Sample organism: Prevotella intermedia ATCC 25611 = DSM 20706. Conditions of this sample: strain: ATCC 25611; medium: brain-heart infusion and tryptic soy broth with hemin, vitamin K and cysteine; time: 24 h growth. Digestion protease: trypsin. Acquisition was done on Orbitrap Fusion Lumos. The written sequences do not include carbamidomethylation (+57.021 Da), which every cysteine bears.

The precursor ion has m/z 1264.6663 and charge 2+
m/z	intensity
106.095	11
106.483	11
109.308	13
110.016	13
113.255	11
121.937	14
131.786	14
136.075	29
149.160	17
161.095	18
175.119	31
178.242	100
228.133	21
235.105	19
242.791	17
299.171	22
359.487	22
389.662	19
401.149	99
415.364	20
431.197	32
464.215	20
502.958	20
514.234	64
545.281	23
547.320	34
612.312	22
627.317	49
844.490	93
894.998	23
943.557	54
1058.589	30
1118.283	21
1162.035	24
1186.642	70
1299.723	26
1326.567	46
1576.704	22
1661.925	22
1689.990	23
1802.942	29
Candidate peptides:
1. [Delta:H(2)C(2)]-CDVILVSDTSLIGADVPSITTGLR | about even, 40%
Annotated peaks:
175.119 y1
401.149 b3
514.234 b4
547.320 y5
627.317 b5
844.490 y8
943.557 y9
1058.589 y10
1186.642 y12
1299.723 y13
1802.942 y18